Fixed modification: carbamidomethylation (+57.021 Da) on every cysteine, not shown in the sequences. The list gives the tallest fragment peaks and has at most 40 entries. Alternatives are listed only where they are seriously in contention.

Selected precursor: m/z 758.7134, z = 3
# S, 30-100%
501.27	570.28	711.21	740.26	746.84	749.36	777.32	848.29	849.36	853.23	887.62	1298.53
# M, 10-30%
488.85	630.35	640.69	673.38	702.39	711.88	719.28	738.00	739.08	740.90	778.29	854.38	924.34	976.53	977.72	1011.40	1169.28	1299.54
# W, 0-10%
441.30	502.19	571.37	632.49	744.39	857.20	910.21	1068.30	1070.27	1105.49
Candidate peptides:
1. GGARVEPADASGTEKAFEPATGR | firm
Modified residues: none | Mass error: +6.5 ppm | Matched intensity: 78% | Bond coverage: 12 of 22 | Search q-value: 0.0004 | Source protein: 4-trimethylaminobutyraldehyde dehydrogenase (ALDH9A1, P49189) | Order taken from the database: G1-V5, P7-D9, P19-R23
Assigned peaks: {"501.27": "y5", "630.35": "y6", "777.32": "y7", "848.29": "y8", "976.53": "y9", "488.85": "y9^2", "1105.49": "y10", "632.49": "y12^2", "711.21": "y14^2", "441.30": "b5", "570.28": "b6", "924.34": "b10", "1011.40": "b11", "1068.30": "b12", "1298.53": "b14", "749.36": "b16^2", "887.62": "b18^2", "702.39": "y14-18^2", "640.69": "b14-18^2", "853.23": "b9 or y17^2", "502.19": "y5 13C", "571.37": "b6 13C", "778.29": "y7 13C", "849.36": "y8 13C", "977.72": "y9 13C", "1299.54": "b14 13C"}

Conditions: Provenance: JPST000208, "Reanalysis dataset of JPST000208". Sample origin: Homo sapiens. Recorded for this sample: material: cultured cells; health: colorectal cancer; mixed cell lines: SW480 (non-metastatic) and SW620 (metastatic). Digestion enzyme: trypsin. The mass spectrometer used for acquisition was LTQ Orbitrap Velos. Fragment m/z values are accurate only to about 0.5.